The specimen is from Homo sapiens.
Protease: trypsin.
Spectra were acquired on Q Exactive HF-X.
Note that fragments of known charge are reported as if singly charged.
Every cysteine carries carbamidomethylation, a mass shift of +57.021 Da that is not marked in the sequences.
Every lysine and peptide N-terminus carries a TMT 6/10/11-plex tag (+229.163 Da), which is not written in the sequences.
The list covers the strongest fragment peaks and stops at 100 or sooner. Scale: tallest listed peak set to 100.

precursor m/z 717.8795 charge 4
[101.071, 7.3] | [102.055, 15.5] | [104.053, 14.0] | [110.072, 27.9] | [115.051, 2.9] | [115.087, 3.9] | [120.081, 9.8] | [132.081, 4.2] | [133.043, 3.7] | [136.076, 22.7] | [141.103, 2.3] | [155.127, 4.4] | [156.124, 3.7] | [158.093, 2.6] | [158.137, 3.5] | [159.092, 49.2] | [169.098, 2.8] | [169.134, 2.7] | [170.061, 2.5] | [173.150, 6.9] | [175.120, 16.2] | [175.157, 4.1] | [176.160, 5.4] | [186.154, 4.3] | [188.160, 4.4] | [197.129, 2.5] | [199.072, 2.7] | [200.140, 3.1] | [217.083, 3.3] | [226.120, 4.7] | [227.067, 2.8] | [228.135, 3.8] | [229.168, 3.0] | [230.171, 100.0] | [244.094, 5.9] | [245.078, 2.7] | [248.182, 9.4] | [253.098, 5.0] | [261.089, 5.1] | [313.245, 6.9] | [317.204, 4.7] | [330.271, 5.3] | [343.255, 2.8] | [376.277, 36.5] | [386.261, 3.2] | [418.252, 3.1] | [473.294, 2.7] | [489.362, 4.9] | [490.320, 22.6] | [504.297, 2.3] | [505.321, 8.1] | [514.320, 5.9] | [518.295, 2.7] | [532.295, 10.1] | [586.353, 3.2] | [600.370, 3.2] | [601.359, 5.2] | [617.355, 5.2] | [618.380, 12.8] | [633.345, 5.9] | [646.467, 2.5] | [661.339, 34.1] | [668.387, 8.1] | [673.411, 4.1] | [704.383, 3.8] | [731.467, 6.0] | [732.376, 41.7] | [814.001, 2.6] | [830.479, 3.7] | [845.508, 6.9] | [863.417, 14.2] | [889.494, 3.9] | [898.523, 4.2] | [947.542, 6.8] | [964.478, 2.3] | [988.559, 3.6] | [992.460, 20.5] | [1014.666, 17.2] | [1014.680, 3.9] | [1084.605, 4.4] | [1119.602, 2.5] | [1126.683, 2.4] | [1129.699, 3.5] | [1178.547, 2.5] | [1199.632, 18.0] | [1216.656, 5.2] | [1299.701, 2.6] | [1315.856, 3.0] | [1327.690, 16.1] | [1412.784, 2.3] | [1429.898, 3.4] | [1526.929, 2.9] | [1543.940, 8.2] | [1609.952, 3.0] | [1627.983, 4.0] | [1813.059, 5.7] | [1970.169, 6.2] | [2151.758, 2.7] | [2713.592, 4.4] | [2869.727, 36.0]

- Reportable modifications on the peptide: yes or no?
  Yes, as follows: oxidation on M9.

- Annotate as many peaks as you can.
  376.277 (y1+), 490.320 (y2+), 618.380 (y3+), 731.467 (y4+), 845.508 (y5+), 1315.856 (y7+), 1429.898 (y8+), 1543.940 (y9+), 317.204 (b1+), 418.252 (b2+), 532.295 (b3+), 661.339 (b4+), 732.376 (b5+), 863.417 (b6+), 992.460 (b7+), 1178.547 (b8+), 473.294 (y2-NH3+), 600.370 (y3-H2O+), 601.359 (y3-NH3+), 1813.059 (y11-CH4SO+), 504.297 (a3+), 633.345 (a4+), 704.383 (a5+), 586.353 (int NNK), 101.071 (immonium Q), 102.055 (immonium E), 104.053 (immonium M), 159.092 (immonium W), 230.171 (whole tag)

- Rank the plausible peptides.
  STNEAMEWM(ox)NNKLNLQNK [99%]

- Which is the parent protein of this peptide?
  Heat shock 70 kDa protein 4 (HSPA4, P34932), residues 737 to 754.

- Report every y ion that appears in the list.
  y1, y2, y3, y4, y5, y7, y8 and y9.